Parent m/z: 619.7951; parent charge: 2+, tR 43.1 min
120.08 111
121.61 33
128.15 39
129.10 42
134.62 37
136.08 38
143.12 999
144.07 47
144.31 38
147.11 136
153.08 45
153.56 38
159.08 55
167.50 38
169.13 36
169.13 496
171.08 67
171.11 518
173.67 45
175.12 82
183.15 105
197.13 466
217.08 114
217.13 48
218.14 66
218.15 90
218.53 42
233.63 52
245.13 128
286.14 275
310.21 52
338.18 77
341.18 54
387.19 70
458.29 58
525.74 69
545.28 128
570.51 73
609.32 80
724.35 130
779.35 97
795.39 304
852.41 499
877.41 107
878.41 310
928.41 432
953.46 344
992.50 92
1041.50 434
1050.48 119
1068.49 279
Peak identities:
147.11: y1 +K
218.15: y2 +A
609.32: y5 +DYI
724.35: y6 +D
795.39: y7 +A
852.41: y8 +G
953.46: y9 +T
1068.49: y10 +D
171.11: b2 +GL
286.14: b3 +D
387.19: b4 +T
129.10: y1-H2O
1050.48: y10-H2O
525.74: y10-H2O^2
143.12: a2
159.08: internal TG
217.08: internal DT
136.08: imm Y
Peptide call: GLDTGADDYIAK [highly likely]
Formula: C53H83N13O21
Calculated monoisotopic mass: 1237.5826 Da
Mass error: -5.6 ppm
Backbone bonds with an ion: 8 of 11
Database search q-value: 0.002
Protein match: Phosphate regulon transcriptional regulatory protein PhoB (THSYN_10270, A0A2K8U7A1)
Taxon: Candidatus Thiodictyon

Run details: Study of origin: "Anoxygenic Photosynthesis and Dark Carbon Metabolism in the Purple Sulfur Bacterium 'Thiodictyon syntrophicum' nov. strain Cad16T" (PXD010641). This sample is of Candidatus Thiodictyon syntrophicum str. Cad16 origin. Digestion: trypsin. Data were collected with HCD fragmentation on Q Exactive.